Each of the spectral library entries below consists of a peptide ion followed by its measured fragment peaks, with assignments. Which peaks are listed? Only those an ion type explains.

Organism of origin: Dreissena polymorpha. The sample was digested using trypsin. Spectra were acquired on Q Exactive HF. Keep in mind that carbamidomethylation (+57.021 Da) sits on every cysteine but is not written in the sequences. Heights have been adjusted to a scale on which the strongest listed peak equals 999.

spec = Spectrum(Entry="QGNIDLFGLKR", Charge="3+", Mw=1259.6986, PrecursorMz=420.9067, Mz=[88.040, 101.071, 120.081, 158.093, 168.076, 169.061, 172.072, 175.119, 200.139, 201.123, 229.119, 237.164, 282.120, 283.103, 303.214, 310.698, 367.239, 395.202, 416.297, 424.753, 456.293, 473.319, 510.229, 620.388, 623.315, 733.468, 848.500], rel=[155, 48, 999, 39, 43, 169, 113, 565, 148, 314, 46, 117, 43, 292, 143, 357, 151, 112, 106, 184, 44, 881, 494, 684, 126, 173, 145], ion=["immonium D", "a1", "immonium F", "a2", "b2-18", "b2-17", "internal GN", "y1", "y3-17^2+", "internal ID-28", "internal ID", "y4^2+", "b3-18", "b3-17", "y2", "y5^2+", "y6^2+", "b4-18", "y3", "y7^2+", "y4-17", "y4", "b5-18", "y5", "b6-18", "y6", "y7"])
Confidence in the match: 0.99